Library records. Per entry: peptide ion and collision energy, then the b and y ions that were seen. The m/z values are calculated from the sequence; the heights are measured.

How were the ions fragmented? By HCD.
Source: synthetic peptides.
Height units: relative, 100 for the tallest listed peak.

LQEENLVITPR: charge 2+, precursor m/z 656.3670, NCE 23
175.1190	2	y1+
242.1499	61	b2+
272.1717	31	y2+
371.1925	13	b3+
373.2194	75	y3+
486.3035	39	y4+
500.2351	8	b4+
535.7957	2	y9++
585.3719	43	y5+
599.8250	14	y10++
614.2780	5	b5+
698.4559	12	y6+
727.3621	14	b6+
812.4988	20	y7+
826.4305	15	b7+
939.5146	18	b8+
941.5414	23	y8+
1040.5623	7	b9+
1070.5841	100	y9+
1198.6426	1	y10+

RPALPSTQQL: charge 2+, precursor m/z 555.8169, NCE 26
132.1019	7	y1+
254.1611	4	b2+
260.1605	32	y2+
268.1712	3	b5++
311.6872	1	b6++
325.1983	6	b3+
362.2110	3	b7++
388.2191	4	y3+
426.2403	22	b8++
438.2823	88	b4+
489.2667	2	y4+
490.2696	55	b9++
535.3351	5	b5+
576.2988	1	y5+
622.3671	27	b6+
673.3515	29	y6+
723.4148	47	b7+
786.4356	2	y7+
851.4734	100	b8+
857.4727	1	y8+
979.5320	14	b9+

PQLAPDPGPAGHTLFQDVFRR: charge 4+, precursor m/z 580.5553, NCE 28
175.1190	3	y1+
226.1186	21	b2+
289.1821	4	y4++
339.2027	13	b3+
410.2398	17	b4+
440.2387	3	y10+++
459.2458	2	y11+++
515.2758	32	y13+++
534.2830	5	y14+++
566.6339	100	y15+++
591.3250	4	y9++
604.9762	4	y16+++
622.3195	24	b6+
637.3271	30	y17+++
659.8544	4	y10++
661.0062	14	y18+++
688.3651	12	y11++
723.8837	9	y12++
772.4100	24	y13++
776.3937	7	b8+
800.9208	11	y14++
849.4471	23	y15++
906.9606	2	y16++
955.4870	3	y17++

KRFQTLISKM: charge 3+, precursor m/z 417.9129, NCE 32
150.0583	100	y1+
216.6395	12	b3++
278.1533	47	y2+
285.2033	16	b2+
365.1853	60	y3+
387.7347	15	b6++
478.2694	46	y4+
560.3303	23	b4+
591.3535	13	y5+
661.3780	20	b5+
774.4621	36	b6+
887.5461	19	b7+

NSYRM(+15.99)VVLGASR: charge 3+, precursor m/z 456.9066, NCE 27
175.1190	4	y1+
195.6084	1	y4++
202.0822	5	b2+
252.1505	6	y5++
261.1270	2	b4++
262.1510	3	y2+
333.1881	5	y3+
334.6447	9	b5++
365.1456	1	b3+
384.1789	12	b6++
390.2096	67	y4+
433.7131	2	b7++
502.7871	3	y9++
503.2936	100	y5+
521.2466	1	b4+
584.3188	16	y10++
602.3621	14	y6+
627.8348	14	y11++
668.2820	8	b5+
701.4304	1	y7+
767.3505	22	b6+
848.4658	1	y8+
866.4189	13	b7+

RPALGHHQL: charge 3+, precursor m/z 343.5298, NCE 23
132.1019	13	y1+
248.1555	2	b5++
254.1611	13	b2+
260.1605	3	y2+
267.6428	7	y4++
296.1535	10	y5++
316.6850	4	b6++
325.1983	100	b3+
352.6956	3	y6++
385.2144	48	b7++
397.2194	12	y3+
436.7405	4	y8++
438.2823	10	b4+
449.2437	46	b8++
495.3038	16	b5+
534.2783	9	y4+
591.2997	24	y5+
632.3627	60	b6+
704.3839	2	y6+
769.4216	7	b7+
775.4210	2	y7+

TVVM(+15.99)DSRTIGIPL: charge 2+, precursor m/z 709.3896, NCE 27
132.1019	1	y1+
201.1234	6	b2+
229.1547	100	y2+
300.1918	2	b3+
342.2387	1	y3+
399.2602	1	y4+
403.1973	1	b7++
447.2272	1	b4+
453.7211	1	b8++
510.2632	1	b9++
538.7739	7	b10++
562.2542	1	b5+
595.3159	1	b11++
609.3315	1	y11++
643.8423	1	b12++
805.3873	1	b7+
856.5251	1	y8+
906.4349	1	b8+
971.5520	2	y9+
1019.5190	3	b9+
1076.5405	11	b10+
1118.5874	3	y10+
1189.6245	50	b11+
1217.6559	2	y11+

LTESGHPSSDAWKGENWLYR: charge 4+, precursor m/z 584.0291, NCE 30
175.1190	13	y1+
215.1390	20	b2+
338.1823	12	y2+
451.2664	8	y3+
533.2775	21	y8++
615.9604	9	y15+++
637.3456	8	y4+
661.8356	10	y10++
706.9924	12	y18+++
740.6750	21	y19+++
751.3886	16	y5+
762.8651	8	y12++
806.3812	13	y13++
854.9075	83	y14++
880.4312	13	y6+
937.4526	100	y7+
995.4637	11	y17++
1065.5476	28	y8+

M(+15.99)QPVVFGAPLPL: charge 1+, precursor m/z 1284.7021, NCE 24
229.1547	8	y2+
276.1013	6	b2+
342.2387	1	y3+
373.1540	1	b3+
439.2915	13	y4+
472.2224	7	b4+
510.3286	5	y5+
567.3501	5	y6+
571.2908	21	b5+
714.4185	23	y7+
718.3593	30	b6+
775.3807	11	b7+
813.4869	10	y8+
846.4178	100	b8+
943.4706	3	b9+
1009.6081	23	y10+
1056.5547	43	b10+
1153.6074	2	b11+

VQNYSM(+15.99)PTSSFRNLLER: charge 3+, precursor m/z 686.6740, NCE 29
175.1190	7	y1+
228.1343	35	b2+
304.1616	1	y2+
342.1772	9	b3+
400.7405	1	y6++
474.2747	1	y7++
505.2405	2	b4+
517.7907	2	y8++
561.3067	3	y9++
592.2725	1	b5+
611.8306	2	y10++
644.3726	1	y5+
660.3569	50	y11++
733.8746	12	y12++
739.3079	1	b6+
777.3907	40	y13++
858.9223	24	y14++
915.9438	100	y15++
979.9731	5	y16++